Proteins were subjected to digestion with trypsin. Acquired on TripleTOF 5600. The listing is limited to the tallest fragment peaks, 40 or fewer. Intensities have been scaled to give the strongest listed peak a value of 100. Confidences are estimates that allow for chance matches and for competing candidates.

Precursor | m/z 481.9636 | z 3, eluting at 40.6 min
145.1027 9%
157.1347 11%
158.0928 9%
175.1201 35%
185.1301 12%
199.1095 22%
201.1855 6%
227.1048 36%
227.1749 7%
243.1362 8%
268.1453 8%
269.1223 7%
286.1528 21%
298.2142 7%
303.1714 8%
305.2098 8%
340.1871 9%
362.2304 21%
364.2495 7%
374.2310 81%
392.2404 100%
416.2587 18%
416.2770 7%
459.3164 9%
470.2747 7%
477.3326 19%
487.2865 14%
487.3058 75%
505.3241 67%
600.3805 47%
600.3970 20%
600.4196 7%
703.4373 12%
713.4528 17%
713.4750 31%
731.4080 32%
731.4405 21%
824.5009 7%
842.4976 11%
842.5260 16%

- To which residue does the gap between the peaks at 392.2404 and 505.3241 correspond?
  With a residue mass of 113.0841, leucine or isoleucine (L/I) matches the gap of 113.0837.

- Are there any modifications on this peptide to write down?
  Yes, an iTRAQ 8-plex tag on the N-terminus.

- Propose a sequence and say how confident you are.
  - [iTRAQ8plex]-SLPEILALQR [99%]

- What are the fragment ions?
    158.0928 y1-NH3
  175.1201 y1
  227.1749 internal-IL
  286.1528 y2-NH3
  303.1714 y2
  305.2098 intact tag
  340.1871 internal-LPE
  364.2495 a1
  392.2404 b1
  416.2587 y3
  470.2747 y4-NH3
  477.3326 a2
  487.3058 y4
  505.3241 b2
  600.3805 y5
  713.4750 y6
  731.4080 b4
  824.5009 y7-H2O
  842.4976 y7

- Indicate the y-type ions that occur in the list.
  y1, y2, y3, y4, y5, y6 and y7.

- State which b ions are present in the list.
  b1, b2 and b4.

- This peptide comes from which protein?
  Ring finger protein 213 (RNF213, A0ABI7Z923), residues 4851 to 4860.

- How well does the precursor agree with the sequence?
  Expected m/z 481.9661; deviation -5.1 ppm.